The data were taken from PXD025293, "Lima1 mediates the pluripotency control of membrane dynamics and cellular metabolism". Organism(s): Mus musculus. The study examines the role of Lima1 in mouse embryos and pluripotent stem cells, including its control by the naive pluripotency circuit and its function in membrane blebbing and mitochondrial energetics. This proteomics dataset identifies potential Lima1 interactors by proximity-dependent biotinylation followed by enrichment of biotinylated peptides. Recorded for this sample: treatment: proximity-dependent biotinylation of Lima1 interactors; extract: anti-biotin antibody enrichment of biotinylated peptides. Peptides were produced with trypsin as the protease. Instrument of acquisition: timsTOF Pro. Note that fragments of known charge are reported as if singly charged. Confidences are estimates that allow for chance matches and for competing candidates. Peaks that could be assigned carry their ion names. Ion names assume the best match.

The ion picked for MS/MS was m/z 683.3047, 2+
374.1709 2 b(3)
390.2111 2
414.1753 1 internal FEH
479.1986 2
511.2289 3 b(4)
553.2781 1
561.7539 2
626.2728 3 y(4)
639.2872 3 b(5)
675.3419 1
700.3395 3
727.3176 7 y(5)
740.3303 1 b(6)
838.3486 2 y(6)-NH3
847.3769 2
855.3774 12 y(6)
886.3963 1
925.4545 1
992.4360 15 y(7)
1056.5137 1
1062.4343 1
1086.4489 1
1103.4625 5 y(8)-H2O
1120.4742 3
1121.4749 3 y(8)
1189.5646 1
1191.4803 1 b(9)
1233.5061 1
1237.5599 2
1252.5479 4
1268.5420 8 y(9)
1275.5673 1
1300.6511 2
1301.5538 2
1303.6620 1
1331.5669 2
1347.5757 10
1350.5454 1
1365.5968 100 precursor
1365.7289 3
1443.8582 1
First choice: PFEHQTYC[Carbamidomethyl]QR 0.99
Elemental formula: C59H84N18O18S
Theoretical neutral mass: 1364.5932 Da
Precursor error: +1.2 ppm
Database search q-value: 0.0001
Observed mass: 1364.595 Da
Specificity: one end was not made by the enzyme
Stretches of unproven order: Y7-Q9